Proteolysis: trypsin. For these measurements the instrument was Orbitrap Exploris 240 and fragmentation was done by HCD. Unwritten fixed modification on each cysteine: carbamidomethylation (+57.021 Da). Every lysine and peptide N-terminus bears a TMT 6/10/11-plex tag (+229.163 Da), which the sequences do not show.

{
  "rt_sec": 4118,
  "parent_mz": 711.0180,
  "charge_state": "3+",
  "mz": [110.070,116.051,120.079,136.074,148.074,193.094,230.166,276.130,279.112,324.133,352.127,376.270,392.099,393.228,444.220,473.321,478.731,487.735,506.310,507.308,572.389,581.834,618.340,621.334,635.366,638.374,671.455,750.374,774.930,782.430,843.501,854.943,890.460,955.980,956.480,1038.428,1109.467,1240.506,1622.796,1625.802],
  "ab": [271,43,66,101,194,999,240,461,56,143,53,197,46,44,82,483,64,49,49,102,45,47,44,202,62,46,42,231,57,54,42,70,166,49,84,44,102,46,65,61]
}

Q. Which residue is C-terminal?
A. The residue is lysine (K).

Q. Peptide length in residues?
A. 13 amino acid residues.

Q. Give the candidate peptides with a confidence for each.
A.
  YIN(+0.98)EHSFNNFQMK 99%

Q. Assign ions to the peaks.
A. 110.070 imm(H); 120.079 imm(F); 136.074 imm(Y); 230.166 whole tag; 376.270 y1+; 393.228 b1+; 444.220 b5++; 478.731 b6-H2O++; 487.735 b6++; 506.310 b2+; 507.308 y2+; 618.340 y3-NH3+; 621.334 b3+; 635.366 y3+; 750.374 b4+; 782.430 y4+